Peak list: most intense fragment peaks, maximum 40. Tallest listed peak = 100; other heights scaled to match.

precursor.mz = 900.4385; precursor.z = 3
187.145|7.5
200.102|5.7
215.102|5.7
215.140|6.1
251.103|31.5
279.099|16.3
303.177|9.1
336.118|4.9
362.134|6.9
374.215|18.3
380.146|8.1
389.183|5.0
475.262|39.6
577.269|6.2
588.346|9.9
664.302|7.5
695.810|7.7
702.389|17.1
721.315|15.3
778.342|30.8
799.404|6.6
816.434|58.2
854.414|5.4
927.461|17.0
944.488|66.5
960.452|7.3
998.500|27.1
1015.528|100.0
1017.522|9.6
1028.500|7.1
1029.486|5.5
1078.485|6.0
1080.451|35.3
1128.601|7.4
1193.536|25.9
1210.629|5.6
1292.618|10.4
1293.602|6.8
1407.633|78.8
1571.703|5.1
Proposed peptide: DYTAENEKEIVDYLAQNNLTAQR selected as M+1
Assignment confidence: 0.99
Elemental formula: C115H180N32O43
Share of listed intensity explained: 83%
Bond coverage: 15 of 22
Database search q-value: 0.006
Species: Flavobacterium johnsoniae
Order taken from the database: D1-Y2, A4-E9, Q22-R23
Labelled peaks: 303.177 is y2 | 374.215 is y3 | 475.262 is y4 | 588.346 is y5 | 702.389 is y6 | 816.434 is y7 | 944.488 is y8 | 1015.528 is y9 | 1128.601 is y10 | 279.099 is b2 | 380.146 is b3 | 1080.451 is b9 | 1193.536 is b10 | 1292.618 is b11 | 1407.633 is b12 | 799.404 is y7-NH3 | 927.461 is y8-NH3 | 998.500 is y9-NH3 | 362.134 is b3-H2O | 695.810 is b12-NH3++ | 251.103 is a2 | 187.145 is internal-LT-CO | 200.102 is internal-AQ | 215.102 is internal-VD | 215.140 is internal-LT

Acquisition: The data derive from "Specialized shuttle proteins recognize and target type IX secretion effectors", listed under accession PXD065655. Taxon: Flavobacterium johnsoniae. The proteins had been digested by trypsin. Analysis was carried out on Q Exactive Plus. The peak lists were processed by MaxQuant, which moves fragments of known charge to their 1+ m/z.